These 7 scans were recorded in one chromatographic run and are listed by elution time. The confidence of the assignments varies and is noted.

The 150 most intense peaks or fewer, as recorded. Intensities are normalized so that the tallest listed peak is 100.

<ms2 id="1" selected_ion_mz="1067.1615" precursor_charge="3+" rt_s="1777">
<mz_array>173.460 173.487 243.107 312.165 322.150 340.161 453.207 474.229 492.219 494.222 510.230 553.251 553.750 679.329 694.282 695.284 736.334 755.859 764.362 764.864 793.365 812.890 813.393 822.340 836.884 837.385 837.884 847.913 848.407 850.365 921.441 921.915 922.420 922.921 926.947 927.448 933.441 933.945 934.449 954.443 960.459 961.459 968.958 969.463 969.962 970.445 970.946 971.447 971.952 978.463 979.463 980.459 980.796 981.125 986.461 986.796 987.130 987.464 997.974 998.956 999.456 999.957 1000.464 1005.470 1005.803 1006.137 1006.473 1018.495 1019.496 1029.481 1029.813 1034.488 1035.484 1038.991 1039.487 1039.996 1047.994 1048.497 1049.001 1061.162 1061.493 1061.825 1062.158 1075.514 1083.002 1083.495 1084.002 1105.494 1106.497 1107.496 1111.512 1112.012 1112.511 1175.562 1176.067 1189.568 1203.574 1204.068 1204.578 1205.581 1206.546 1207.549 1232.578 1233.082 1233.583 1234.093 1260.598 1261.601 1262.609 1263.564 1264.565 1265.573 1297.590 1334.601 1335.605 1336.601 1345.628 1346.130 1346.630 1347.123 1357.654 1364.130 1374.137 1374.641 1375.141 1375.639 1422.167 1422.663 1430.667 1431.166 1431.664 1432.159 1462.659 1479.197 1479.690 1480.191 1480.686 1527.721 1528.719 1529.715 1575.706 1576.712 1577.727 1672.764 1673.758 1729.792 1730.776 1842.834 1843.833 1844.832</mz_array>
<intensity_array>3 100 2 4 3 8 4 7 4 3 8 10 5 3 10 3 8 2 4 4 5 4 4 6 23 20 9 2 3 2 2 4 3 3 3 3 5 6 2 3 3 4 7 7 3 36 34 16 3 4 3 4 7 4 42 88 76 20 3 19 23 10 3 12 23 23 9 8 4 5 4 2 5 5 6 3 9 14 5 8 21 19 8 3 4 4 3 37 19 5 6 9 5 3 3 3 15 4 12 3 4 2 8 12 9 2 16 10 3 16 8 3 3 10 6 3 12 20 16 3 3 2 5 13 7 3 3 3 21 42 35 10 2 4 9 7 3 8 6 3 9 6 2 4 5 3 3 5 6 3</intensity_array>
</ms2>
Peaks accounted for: 474.229 y4, 1672.764 y17, 836.884 y17^2+, 1729.792 y18 +G, 1842.834 y19 +P[Oxidation], 921.915 y19^2+, 970.445 y20^2+ +P, 998.956 y21^2+ +G, 1034.488 y22^2+ +A, 1083.002 y23^2+ +P, 1111.512 y24^2+ +G, 1175.562 y25^2+ +K, 1232.578 y27^2+ +GG, 1345.628 y29^2+ +PE, 1374.137 y30^2+ +G, 1430.667 y31^2+ +P[Oxidation], 1479.197 y32^2+ +P, 243.107 b4, 340.161 b5 +P, 453.207 b6 +P[Oxidation], 510.230 b7 +G, 736.334 b9 +PE, 850.365 b11 +GG, 978.463 b12 +K, 1035.484 b13 +G, 1203.574 b15 +PA, 1260.598 b16 +G, 1357.654 b17 +P, 679.329 b17^2+, 1527.721 b19 +P[Oxidation]G, 764.362 b19^2+, 1005.470 b25^2+, 1422.167 y31-17^2+, 322.150 b5-18, 492.219 b7-18, 960.459 b12-18, 755.859 b19-17^2+, 312.165 a5, 1061.162 p-18^3+, 1061.493 p-17^3+, 494.222 int. PP[Oxidation]GPE, 764.864 b19^2+ isotope, 837.385 y17^2+ isotope, 837.884 y17^2+ 2nd isotope, 922.420 y19^2+ isotope, 922.921 y19^2+ 2nd isotope, 970.946 y20^2+ isotope, 971.447 y20^2+ 2nd isotope, 971.952 y20^2+ 3rd isotope, 979.463 b12 isotope, 999.456 y21^2+ isotope, 999.957 y21^2+ 2nd isotope, 1000.464 y21^2+ 3rd isotope, 1061.825 p-17^3+ isotope, 1062.158 p-17^3+ 2nd isotope, 1083.495 y23^2+ isotope, 1084.002 y23^2+ 2nd isotope, 1112.012 y24^2+ isotope, 1112.511 y24^2+ 2nd isotope, 1176.067 y25^2+ isotope, 1204.578 b15 isotope, 1205.581 b15 2nd isotope, 1233.082 y27^2+ isotope, 1233.583 y27^2+ 2nd isotope, 1234.093 y27^2+ 3rd isotope, 1261.601 b16 isotope, 1262.609 b16 2nd isotope, 1346.130 y29^2+ isotope, 1346.630 y29^2+ 2nd isotope, 1347.123 y29^2+ 3rd isotope, 1374.641 y30^2+ isotope, 1375.141 y30^2+ 2nd isotope, 1375.639 y30^2+ 3rd isotope, 1422.663 y31-17^2+ isotope, 1431.166 y31^2+ isotope, 1431.664 y31^2+ 2nd isotope, 1432.159 y31^2+ 3rd isotope, 1479.690 y32^2+ isotope, 1480.191 y32^2+ 2nd isotope, 1480.686 y32^2+ 3rd isotope, 1528.719 b19 isotope, 1529.715 b19 2nd isotope, 1673.758 y17 isotope, 1843.833 y19 isotope, 1844.832 y19 2nd isotope
Leading candidate: GGAGPP[Oxidation]GPEGGKGPAGPP[Oxidation]GP[Oxidation]P[Oxidation]GAAGTP[Oxidation]GLQGM[Oxidation]P[Oxidation]GER, probability 0.40
Measured neutral mass: 3198.463 Da

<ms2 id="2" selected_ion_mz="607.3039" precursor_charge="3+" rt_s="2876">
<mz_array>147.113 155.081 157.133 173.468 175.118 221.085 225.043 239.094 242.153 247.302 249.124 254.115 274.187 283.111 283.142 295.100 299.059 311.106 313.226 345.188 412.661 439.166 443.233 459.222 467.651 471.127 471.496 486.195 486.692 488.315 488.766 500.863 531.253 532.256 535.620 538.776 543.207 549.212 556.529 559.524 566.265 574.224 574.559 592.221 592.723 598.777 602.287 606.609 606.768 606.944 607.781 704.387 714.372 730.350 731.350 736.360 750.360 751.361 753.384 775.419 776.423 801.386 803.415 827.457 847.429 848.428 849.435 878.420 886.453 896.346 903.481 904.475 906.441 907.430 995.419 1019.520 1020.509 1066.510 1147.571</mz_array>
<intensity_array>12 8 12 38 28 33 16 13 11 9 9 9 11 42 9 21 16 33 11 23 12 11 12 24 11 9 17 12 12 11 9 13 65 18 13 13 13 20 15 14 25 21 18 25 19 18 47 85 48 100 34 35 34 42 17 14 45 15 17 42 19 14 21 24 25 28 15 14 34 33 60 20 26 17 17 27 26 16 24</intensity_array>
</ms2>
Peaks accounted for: 175.118 y1 +R, 345.188 y3 +P[Oxidation]G, 531.253 y5 +GE, 602.287 y6 +A, 730.350 y8 +GA, 801.386 y9 +A, 155.081 b2 +GP, 566.265 b6, 736.360 b8 +GL, 906.441 b10 +P[Oxidation]G, 1019.520 b11 +L, 1147.571 b13 +AG, 1066.510 y12-18, 532.256 y5 isotope, 731.350 y8 isotope
Leading candidate: GPP[Oxidation]GP[Oxidation]QGLP[Oxidation]GLAGAAGEP[Oxidation]GR, probability 0.60 / GP[Oxidation]P[Oxidation]GPQGLP[Oxidation]GLAGAAGEP[Oxidation]GR, probability 0.10
Measured neutral mass: 1818.890 Da

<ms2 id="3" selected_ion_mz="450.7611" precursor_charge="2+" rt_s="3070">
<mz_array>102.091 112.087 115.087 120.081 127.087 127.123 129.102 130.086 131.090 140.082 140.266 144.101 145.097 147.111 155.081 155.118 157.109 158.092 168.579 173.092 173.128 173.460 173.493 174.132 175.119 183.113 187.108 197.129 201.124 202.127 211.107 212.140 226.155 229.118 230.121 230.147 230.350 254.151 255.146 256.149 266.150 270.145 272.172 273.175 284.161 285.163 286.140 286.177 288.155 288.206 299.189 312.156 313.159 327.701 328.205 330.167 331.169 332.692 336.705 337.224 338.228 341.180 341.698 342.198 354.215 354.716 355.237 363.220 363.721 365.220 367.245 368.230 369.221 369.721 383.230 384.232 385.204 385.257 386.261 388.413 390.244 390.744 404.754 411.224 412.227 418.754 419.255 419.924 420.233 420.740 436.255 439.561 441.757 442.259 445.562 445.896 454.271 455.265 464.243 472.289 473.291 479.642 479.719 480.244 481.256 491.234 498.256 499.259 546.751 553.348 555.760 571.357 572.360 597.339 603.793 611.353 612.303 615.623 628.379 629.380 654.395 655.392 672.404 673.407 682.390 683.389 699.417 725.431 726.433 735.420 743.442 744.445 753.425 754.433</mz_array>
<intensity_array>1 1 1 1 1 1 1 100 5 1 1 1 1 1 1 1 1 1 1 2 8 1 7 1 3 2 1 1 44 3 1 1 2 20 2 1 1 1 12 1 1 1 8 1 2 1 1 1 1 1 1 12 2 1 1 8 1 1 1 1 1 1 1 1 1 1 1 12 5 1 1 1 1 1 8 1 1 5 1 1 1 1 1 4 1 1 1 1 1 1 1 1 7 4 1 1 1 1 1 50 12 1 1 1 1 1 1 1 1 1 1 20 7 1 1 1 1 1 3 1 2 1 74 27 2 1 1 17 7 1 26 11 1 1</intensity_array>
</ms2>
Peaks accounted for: 175.119 y1 +R, 288.206 y2 +I, 385.257 y3 +P, 472.289 y4 +S, 201.124 b2 +LS, 157.109 y1-18, 158.092 y1-17, 367.245 y3-18, 368.230 y3-17, 454.271 y4-18, 455.265 y4-17, 682.390 y6-18, 341.698 y6-18^2+, 183.113 b2-18, 411.224 b4-18, 498.256 b5-18, 173.128 a2, 288.155 a3, 441.757 p-18^2+, 112.087 R-17 immonium, 174.132 a2 isotope, 202.127 b2 isotope, 342.198 y6-18^2+ isotope, 386.261 y3 isotope, 412.227 b4-18 isotope, 442.259 p-18^2+ isotope, 473.291 y4 isotope, 499.259 b5-18 isotope, 683.389 y6-18 isotope
Leading candidate: LSDISPIR, probability 0.50
Measured neutral mass: 899.508 Da

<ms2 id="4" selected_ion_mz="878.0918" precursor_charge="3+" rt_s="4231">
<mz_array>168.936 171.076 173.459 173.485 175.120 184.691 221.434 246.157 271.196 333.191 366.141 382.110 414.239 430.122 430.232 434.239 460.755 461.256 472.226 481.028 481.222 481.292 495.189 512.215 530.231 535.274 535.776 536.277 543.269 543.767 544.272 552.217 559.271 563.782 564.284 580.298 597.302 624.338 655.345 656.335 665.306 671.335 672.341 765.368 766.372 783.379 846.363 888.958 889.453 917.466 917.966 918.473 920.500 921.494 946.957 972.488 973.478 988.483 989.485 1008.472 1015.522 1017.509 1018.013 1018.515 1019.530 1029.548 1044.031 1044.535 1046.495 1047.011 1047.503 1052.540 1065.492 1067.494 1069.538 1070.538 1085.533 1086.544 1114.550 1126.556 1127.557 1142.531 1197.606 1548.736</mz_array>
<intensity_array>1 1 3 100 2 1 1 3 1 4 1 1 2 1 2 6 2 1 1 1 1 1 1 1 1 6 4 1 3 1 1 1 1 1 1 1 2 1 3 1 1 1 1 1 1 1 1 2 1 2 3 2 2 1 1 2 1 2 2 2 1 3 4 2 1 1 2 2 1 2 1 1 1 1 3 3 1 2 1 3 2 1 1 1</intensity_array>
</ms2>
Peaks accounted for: 414.239 y4, 655.345 y7 +P[Oxidation]GA, 972.488 y10 +P[Oxidation]GF, 1069.538 y11 +P, 535.274 y11^2+, 1126.556 y12 +G, 563.782 y12^2+, 1197.606 y13 +A, 671.335 y15^2+ +GS, 530.231 b6, 783.379 b9 +GPV, 1008.472 b12 +GPA, 1065.492 b13 +G, 512.215 b6-18, 765.368 b9-18, 535.776 y11^2+ isotope, 536.277 y11^2+ 2nd isotope, 564.284 y12^2+ isotope, 766.372 b9-18 isotope, 1070.538 y11 isotope, 1127.557 y12 isotope
Leading candidate: GNDGSVGPVGPAGP[Oxidation]IGSAGPP[Oxidation]GFP[Oxidation]GAP[Oxidation]GPK, probability 0.15 / GNDGSVGP[Oxidation]VGPAGPIGSAGPP[Oxidation]GFP[Oxidation]GAP[Oxidation]GPK, probability 0.10
Measured neutral mass: 2631.254 Da

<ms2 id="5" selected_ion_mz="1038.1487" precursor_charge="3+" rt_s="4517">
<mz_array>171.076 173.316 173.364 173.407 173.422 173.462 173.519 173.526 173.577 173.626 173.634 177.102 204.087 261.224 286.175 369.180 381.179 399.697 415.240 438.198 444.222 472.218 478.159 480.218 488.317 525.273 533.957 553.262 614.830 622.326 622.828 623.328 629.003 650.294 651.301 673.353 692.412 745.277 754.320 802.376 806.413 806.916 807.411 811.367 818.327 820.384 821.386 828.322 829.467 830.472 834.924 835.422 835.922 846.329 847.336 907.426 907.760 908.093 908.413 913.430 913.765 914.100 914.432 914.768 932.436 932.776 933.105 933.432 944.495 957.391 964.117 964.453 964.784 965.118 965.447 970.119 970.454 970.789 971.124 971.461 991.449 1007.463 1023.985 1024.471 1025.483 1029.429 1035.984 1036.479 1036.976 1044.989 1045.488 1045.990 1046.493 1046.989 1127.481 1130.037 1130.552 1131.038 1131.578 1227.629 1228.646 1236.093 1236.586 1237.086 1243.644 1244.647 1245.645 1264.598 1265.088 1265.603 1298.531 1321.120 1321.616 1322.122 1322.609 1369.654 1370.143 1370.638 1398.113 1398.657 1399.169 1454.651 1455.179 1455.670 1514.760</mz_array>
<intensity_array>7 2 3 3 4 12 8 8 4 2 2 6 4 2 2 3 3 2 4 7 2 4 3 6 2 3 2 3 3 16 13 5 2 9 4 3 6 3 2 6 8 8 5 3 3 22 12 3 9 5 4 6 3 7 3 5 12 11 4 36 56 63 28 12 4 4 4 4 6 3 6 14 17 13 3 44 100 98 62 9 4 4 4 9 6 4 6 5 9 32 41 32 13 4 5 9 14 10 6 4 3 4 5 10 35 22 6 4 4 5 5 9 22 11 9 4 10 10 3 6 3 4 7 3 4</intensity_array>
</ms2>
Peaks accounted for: 488.317 y4, 692.412 y6 +GF, 829.467 y7 +H, 415.240 y7^2+, 944.495 y8 +D, 1243.644 y11 +P[Oxidation]SV, 622.326 y11^2+, 1514.760 y14 +P[Oxidation]GT, 1044.989 y20^2+, 1130.037 y22^2+ +GL, 1236.093 y24^2+ +PD, 1264.598 y25^2+ +G, 1321.120 y26^2+ +P[Oxidation], 1369.654 y27^2+ +P, 932.436 y28^3+ +G, 1454.651 y29^2+ +P[Oxidation], 970.119 y29^3+, 472.218 b5, 1024.471 b11, 907.426 y17-18^2+, 1035.984 y20-18^2+, 177.102 a2, 444.222 a5, 381.179 int. P[Oxidation]GPP[Oxidation], 438.198 int. P[Oxidation]GPP[Oxidation]G, 553.262 int. P[Oxidation]GPDGL, 622.828 y11^2+ isotope, 623.328 y11^2+ 2nd isotope, 830.472 y7 isotope, 932.776 y28^3+ isotope, 933.105 y28^3+ 2nd isotope, 933.432 y28^3+ 3rd isotope, 970.454 y29^3+ isotope, 970.789 y29^3+ 2nd isotope, 971.124 y29^3+ 3rd isotope, 1025.483 b11 isotope, 1036.479 y20-18^2+ isotope, 1036.976 y20-18^2+ 2nd isotope, 1045.488 y20^2+ isotope, 1045.990 y20^2+ 2nd isotope, 1046.493 y20^2+ 3rd isotope, 1236.586 y24^2+ isotope, 1237.086 y24^2+ 2nd isotope, 1244.647 y11 isotope, 1245.645 y11 2nd isotope, 1321.616 y26^2+ isotope, 1322.122 y26^2+ 2nd isotope
Leading candidate: GFP[Oxidation]GPP[Oxidation]GPDGLP[Oxidation]GSM[Oxidation]GP[Oxidation]P[Oxidation]GTP[Oxidation]SVDHGFLVTR, probability 0.35
Measured neutral mass: 3111.424 Da

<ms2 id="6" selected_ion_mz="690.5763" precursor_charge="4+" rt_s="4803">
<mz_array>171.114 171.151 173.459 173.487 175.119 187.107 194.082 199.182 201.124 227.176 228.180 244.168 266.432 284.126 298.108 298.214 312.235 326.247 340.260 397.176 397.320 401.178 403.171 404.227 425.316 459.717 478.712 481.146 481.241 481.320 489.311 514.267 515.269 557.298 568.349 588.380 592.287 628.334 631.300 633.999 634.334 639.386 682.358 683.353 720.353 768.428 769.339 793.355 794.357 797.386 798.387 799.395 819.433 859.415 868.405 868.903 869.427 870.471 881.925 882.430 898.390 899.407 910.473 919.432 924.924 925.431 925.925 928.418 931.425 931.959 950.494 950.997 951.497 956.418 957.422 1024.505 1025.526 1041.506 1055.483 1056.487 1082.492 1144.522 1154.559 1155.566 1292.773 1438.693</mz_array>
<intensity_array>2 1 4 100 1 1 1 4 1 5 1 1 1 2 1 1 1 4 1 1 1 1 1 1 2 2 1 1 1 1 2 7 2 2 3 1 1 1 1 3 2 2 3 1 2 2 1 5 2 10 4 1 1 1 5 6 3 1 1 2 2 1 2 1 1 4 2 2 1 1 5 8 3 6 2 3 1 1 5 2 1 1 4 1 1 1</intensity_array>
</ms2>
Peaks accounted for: 298.108 y2 +C[Trioxidation]K, 397.176 y3 +V, 769.339 y6 +DKE, 898.390 y7 +E, 1144.522 y9 +FV, 868.405 y14^2+, 925.431 y15^2+ +N, 401.178 b3 +RDE, 514.267 b4 +L, 682.358 b6 +PA, 797.386 b7 +D, 910.473 b8 +L, 1024.505 b9 +N, 881.925 b15^2+, 859.415 y14-18^2+, 515.269 b4 isotope, 798.387 b7 isotope, 799.395 b7 2nd isotope, 868.903 y14^2+ isotope, 925.925 y15^2+ isotope
Leading candidate: RDELPADLNPLEHDFVEDKEVC[Trioxidation]K, probability 0.90
Molecular formula: C117H183N31O44S; Intensity explained: 21%; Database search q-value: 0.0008; Measured neutral mass: 2758.276 Da

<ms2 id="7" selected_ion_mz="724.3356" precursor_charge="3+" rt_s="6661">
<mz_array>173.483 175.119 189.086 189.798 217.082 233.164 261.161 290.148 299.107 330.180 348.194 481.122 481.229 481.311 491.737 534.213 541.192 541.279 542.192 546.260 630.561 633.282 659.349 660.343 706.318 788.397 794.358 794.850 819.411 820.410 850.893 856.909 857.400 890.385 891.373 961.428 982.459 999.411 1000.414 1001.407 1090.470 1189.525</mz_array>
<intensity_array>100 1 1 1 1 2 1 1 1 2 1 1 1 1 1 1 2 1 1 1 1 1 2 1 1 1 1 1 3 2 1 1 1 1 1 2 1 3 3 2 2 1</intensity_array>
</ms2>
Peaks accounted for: 175.119 y1 +R, 290.148 y2 +D, 534.213 y4 +ED, 633.282 y5 +V, 890.385 y7 +EQ, 961.428 y8 +A, 1090.470 y9 +E, 1189.525 y10 +V, 706.318 b6, 819.411 b7 +I, 982.459 b8 +Y, 820.410 b7 isotope
Leading candidate: QM[Dioxidation]GFPLIYVEAEQVEDDR, probability 0.35
Measured neutral mass: 2169.985 Da

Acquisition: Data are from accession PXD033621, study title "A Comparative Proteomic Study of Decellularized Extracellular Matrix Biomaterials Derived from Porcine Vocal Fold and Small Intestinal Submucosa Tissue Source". Organism(s): Sus scrofa. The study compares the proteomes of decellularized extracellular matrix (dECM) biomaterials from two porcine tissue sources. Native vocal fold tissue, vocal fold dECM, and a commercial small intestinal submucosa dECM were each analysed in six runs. Recorded for this sample: material: small intestinal submucosa; treatment: decellularized (commercial). Digestion was done with trypsin. The mass spectrometer was Orbitrap Fusion.